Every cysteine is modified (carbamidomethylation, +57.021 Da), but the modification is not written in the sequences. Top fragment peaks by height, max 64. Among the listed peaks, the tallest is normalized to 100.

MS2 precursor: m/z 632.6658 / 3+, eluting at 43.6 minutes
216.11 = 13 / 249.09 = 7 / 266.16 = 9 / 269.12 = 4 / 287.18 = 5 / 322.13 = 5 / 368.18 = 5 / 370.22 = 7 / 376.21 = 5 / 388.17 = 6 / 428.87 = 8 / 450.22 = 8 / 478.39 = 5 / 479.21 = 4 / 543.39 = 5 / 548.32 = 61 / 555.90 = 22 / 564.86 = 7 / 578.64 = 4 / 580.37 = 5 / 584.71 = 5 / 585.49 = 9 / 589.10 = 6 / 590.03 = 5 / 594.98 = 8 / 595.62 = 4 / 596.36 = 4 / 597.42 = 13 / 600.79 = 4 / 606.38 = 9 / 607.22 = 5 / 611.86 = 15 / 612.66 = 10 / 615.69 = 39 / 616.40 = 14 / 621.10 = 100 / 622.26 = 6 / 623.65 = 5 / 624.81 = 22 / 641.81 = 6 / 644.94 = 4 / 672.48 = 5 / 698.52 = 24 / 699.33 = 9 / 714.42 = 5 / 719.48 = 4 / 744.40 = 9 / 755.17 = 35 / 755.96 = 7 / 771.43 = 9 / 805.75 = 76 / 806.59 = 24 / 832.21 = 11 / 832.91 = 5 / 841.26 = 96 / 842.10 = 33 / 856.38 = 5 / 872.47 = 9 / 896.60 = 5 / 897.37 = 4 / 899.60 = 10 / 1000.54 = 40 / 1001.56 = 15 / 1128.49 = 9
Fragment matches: 719.48 = y(6), 856.38 = y(7), 428.87 = y(7)++, 478.39 = y(8)++, 584.71 = y(10)++, 698.52 = y(12)++, 755.17 = y(13)++, 805.75 = y(14)++, 841.26 = y(15)++, 594.98 = y(16)+++, 216.11 = b(2), 287.18 = b(3), 388.17 = b(4), 832.21 = y(15)-H2O++, 269.12 = b(3)-H2O, 370.22 = b(4)-H2O, 597.42 = b(6)-H2O
Best match: NTATLNLNVVHESEAQR
ID confidence: almost certain
Could also be: none found
Mass error: +13.6 ppm
Matched intensity: 35%
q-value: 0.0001

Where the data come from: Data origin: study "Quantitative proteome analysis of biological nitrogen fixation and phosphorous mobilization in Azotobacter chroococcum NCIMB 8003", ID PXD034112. Sample conditions: organism: Azotobacter chroococcum; strain: NCIMB 8003; material: cells. enzyme=trypsin. Spectra from Orbitrap Fusion, fragmentation method CID. Fragments were measured at unit resolution, so match them within 0.5 m/z.